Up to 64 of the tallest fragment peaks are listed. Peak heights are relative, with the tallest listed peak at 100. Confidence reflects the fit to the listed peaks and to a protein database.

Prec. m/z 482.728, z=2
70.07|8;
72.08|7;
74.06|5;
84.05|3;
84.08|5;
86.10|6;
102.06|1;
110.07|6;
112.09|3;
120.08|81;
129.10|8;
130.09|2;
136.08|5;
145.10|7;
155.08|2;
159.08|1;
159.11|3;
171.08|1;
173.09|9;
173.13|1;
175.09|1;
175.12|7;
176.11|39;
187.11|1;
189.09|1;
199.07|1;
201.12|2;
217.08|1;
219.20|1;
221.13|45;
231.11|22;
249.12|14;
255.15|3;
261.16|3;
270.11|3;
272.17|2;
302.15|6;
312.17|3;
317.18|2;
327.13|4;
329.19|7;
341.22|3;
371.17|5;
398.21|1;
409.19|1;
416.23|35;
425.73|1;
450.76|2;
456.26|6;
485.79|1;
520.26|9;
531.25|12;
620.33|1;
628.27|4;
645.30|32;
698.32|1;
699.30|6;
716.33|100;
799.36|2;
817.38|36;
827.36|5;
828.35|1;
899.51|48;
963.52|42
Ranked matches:
1. FTANDSGPR (very high, 99%)
Elemental formula: C40H61N13O15; Theoretical neutral mass: 963.4410 Da; Intensity explained: 65%; Bonds covered: 8 of 8; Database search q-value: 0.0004; Order not shown by the fragments: none
Annotation:
70.07|8 <Imm-P>;
72.08|7 <none>;
74.06|5 <Imm-T>;
84.05|3 <none>;
84.08|5 <none>;
86.10|6 <none>;
102.06|1 <none>;
110.07|6 <none>;
112.09|3 <Imm-R-NH3>;
120.08|81 <Imm-F>;
129.10|8 <none>;
130.09|2 <none>;
136.08|5 <none>;
145.10|7 <int TA-CO>;
155.08|2 <int GP>;
159.08|1 <none>;
159.11|3 <none>;
171.08|1 <none>;
173.09|9 <int TA>;
173.13|1 <none>;
175.09|1 <none>;
175.12|7 <y1>;
176.11|39 <none>;
187.11|1 <none>;
189.09|1 <none>;
199.07|1 <none>;
201.12|2 <none>;
217.08|1 <none>;
219.20|1 <none>;
221.13|45 <a2>;
231.11|22 <b2-H2O>;
249.12|14 <b2>;
255.15|3 <y2-NH3>;
261.16|3 <none>;
270.11|3 <none>;
272.17|2 <y2>;
302.15|6 <b3-H2O>;
312.17|3 <y3-NH3>;
317.18|2 <none>;
327.13|4 <none>;
329.19|7 <y3>;
341.22|3 <none>;
371.17|5 <none>;
398.21|1 <none>;
409.19|1 <y8 2+>;
416.23|35 <y4>;
425.73|1 <none>;
450.76|2 <none>;
456.26|6 <none>;
485.79|1 <none>;
520.26|9 <none>;
531.25|12 <y5>;
620.33|1 <none>;
628.27|4 <y6-NH3>;
645.30|32 <y6>;
698.32|1 <y7-H2O>;
699.30|6 <none>;
716.33|100 <y7>;
799.36|2 <none>;
817.38|36 <y8>;
827.36|5 <none>;
828.35|1 <none>;
899.51|48 <none>;
963.52|42 <none>

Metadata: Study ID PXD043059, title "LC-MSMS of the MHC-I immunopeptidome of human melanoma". The analysed material came from Homo sapiens. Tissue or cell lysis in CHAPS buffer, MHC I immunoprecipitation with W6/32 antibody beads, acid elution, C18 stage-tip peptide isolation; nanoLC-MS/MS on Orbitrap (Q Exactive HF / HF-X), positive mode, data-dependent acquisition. Prep note: protease digestion skipped.